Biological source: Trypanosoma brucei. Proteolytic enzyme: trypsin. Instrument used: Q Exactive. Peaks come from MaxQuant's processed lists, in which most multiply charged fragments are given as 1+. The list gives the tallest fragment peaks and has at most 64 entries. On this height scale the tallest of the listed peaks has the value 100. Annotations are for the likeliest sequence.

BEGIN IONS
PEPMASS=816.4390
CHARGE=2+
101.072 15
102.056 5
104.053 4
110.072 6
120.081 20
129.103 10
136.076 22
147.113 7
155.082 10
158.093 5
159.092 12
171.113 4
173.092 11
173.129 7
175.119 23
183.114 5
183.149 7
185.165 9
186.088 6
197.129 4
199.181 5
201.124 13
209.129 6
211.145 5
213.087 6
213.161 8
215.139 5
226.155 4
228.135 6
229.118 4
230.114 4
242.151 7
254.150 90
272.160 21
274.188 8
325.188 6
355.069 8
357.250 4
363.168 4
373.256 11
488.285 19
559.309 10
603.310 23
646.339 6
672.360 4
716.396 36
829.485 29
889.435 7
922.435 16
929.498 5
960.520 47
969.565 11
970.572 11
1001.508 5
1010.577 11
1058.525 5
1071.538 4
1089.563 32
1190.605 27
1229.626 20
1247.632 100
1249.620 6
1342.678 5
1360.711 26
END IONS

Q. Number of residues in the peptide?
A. The peptide has 15 residues.

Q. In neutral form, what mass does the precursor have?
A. 1630.863 Da = 2 × (m/z − 1.00728).

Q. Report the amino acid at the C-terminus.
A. Residue: arginine (R).

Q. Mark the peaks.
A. 175.12 -> y1 | 274.19 -> y2 | 373.26 -> y3 | 488.29 -> y4 | 603.31 -> y5 | 716.40 -> y6 | 829.49 -> y7 | 960.52 -> y8 | 1089.56 -> y9 | 1190.61 -> y10 | 1247.63 -> y11 | 1360.71 -> y12 | 173.09 -> b2 | 272.16 -> b3 | 672.36 -> b7 | 158.09 -> y1-NH3 | 1229.63 -> y11-H2O | 155.08 -> b2-H2O | 254.15 -> b3-H2O | 171.11 -> int(LG) | 173.13 -> int(TV-CO) | 183.11 -> int(TV-H2O) | 185.17 -> int(VL-CO) | 201.12 -> int(TV) | 213.16 -> int(VL) | 229.12 -> int(LD) | 102.06 -> immonium E | 104.05 -> immonium M

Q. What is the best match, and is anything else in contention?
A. ATVLGTEMLLDDVVR, probability 0.99

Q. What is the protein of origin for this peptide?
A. Nitrate reductase, putative (Tb06.4M18.260, Q584V2), residues 139 to 153.

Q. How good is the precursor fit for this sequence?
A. Computed m/z 816.4373, giving +2.1 ppm error.

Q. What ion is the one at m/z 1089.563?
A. Assignment for m/z 1089.563: y9, i.e. the last 9 residues (EMLLDDVVR), charge 1+.

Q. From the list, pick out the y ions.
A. y1, y2, y3, y4, y5, y6, y7, y8, y9, y10, y11 and y12.